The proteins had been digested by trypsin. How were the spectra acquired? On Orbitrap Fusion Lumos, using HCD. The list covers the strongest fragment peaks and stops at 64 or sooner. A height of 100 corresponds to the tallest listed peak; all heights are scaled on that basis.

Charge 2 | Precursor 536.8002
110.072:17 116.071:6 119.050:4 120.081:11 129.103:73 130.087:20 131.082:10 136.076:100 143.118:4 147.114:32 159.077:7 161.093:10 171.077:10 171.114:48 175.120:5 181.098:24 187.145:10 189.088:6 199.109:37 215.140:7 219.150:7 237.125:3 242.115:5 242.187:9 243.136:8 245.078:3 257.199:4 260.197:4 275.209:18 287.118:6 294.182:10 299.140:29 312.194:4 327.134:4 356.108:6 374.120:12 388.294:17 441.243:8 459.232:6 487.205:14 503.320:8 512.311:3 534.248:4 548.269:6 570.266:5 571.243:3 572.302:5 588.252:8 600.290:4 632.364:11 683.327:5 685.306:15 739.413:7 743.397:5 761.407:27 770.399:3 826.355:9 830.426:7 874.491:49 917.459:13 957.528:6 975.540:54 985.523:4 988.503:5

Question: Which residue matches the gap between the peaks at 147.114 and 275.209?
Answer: That is a gap of 128.095, so it matches lysine (K) (residue mass 128.095).

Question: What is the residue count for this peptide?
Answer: Residues: 9.

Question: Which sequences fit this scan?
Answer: PTLEEDLKK 99%

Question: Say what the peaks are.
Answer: 147.114 [y1]; 275.209 [y2]; 388.294 [y3]; 503.320 [y4]; 632.364 [y5]; 761.407 [y6]; 874.491 [y7]; 975.540 [y8]; 199.109 [b2]; 312.194 [b3]; 685.306 [b6]; 129.103 [y1-H2O]; 130.087 [y1-NH3]; 257.199 [y2-H2O]; 743.397 [y6-H2O]; 957.528 [y8-H2O]; 181.098 [b2-H2O]; 294.182 [b3-H2O]; 171.114 [a2]; 187.145 [internal TL-CO]; 215.140 [internal TL]; 242.187 [internal LK]; 243.136 [internal LE]; 245.078 [internal ED]; 356.108 [internal EED-H2O]; 374.120 [internal EED]; 487.205 [internal LEED]